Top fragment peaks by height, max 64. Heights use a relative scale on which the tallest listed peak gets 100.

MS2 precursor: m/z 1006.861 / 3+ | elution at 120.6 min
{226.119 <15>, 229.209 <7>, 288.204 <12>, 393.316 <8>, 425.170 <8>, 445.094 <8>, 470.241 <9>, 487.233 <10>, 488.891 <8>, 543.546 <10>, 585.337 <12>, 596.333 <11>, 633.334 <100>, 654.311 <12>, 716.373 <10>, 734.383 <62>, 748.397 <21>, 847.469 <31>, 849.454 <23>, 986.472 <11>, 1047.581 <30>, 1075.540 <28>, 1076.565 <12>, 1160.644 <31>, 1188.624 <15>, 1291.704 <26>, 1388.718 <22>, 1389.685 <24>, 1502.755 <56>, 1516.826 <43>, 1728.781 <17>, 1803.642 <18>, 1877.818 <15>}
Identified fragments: y5 = 633.334, y6 +T = 734.383, y7 +L = 847.469, y9 +SL = 1047.581, y11 +ML = 1291.704, y13 +PQ = 1516.826, b5 = 585.337, b6 +Y = 748.397, b7 +T = 849.454, b9 +PE = 1075.540, b10 +I = 1188.624, b12 +AE = 1388.718, b13 +N = 1502.755, y6-H2O = 716.373, y19-H2O++ = 1076.565, internal PQ = 226.119, internal PQML = 470.241, internal PFQN = 487.233, internal PEIAEN = 654.311
Match: SERVLYTPEIAENPQMLSLLTPFQNK
Estimated probability: 0.99
Elemental formula: C135H216N34O42S
Explained intensity: 74%
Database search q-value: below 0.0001
Observed mass: 3017.561 Da

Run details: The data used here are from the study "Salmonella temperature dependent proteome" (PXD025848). The biological material was derived from Salmonella enterica subsp. enterica serovar Typhimurium str. 14028S. Recorded for this sample: strain: 14028s (NCTC 12023); genotype: wild type; material: whole cell lysate; treatment: growth temperature 20 °C; medium: LB medium. Digestion: trypsin. Instrument = Q Exactive.